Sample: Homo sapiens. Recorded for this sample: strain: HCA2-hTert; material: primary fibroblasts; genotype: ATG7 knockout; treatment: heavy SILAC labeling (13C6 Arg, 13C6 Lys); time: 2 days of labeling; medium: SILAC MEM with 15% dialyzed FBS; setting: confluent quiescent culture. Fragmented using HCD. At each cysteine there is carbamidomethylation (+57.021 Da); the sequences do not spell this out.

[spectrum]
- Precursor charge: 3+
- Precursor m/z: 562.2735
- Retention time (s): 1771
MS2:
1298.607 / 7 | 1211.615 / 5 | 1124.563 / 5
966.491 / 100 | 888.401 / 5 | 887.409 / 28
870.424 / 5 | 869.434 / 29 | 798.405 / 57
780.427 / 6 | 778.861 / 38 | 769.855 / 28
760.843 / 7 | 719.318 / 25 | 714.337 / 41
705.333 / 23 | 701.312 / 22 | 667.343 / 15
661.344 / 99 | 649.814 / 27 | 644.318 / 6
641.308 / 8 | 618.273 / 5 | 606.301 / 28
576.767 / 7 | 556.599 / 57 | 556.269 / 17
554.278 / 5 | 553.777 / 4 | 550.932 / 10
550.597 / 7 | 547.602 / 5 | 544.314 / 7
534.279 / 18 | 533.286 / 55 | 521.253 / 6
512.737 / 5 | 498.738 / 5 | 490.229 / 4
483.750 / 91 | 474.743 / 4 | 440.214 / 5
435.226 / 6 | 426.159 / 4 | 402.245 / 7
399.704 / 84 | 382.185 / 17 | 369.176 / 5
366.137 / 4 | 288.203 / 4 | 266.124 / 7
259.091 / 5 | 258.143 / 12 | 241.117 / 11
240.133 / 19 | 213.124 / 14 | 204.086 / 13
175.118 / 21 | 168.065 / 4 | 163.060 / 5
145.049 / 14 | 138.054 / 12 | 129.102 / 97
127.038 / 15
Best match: KEESSGTPAHQMNLR
Certainty: 99%
Other possibilities: none close
Calculated mass: 1683.7999 Da | Mass error: -0.7 ppm | Matched intensity: 77% | Protein: Fermitin family homolog 2 (FERMT2, Q96AC1) | Neutral mass: 1683.799 Da
What each peak is:
- 175.118: y1
- 240.133: b2-H2O
- 241.117: b2-NH3
- 258.143: b2
- 259.091: int EE
- 266.124: int HQ
- 288.203: y2
- 369.176: b3-H2O
- 399.704: y6(2+)
- 402.245: y3
- 435.226: y7(2+)
- 483.750: y8(2+)
- 512.737: b10(2+)
- 533.286: y4
- 534.279: y9(2+)
- 553.777: y10-H2O(2+)
- 554.278: y10-H2O(2+) isotope
- 556.269: precursor-H2O(3+)
- 556.599: precursor-NH3(3+)
- 576.767: b11(2+)
- 606.301: y11(2+)
- 618.273: b6
- 641.308: y12-NH3(2+)
- 644.318: y5-NH3
- 649.814: y12(2+)
- 661.344: y5
- 701.312: b7-H2O
- 705.333: y13-H2O(2+)
- 714.337: y13(2+)
- 719.318: b7
- 769.855: y14-H2O(2+)
- 778.861: y14(2+)
- 798.405: y6
- 869.434: y7
- 887.409: b9
- 966.491: y8
- 1124.563: y10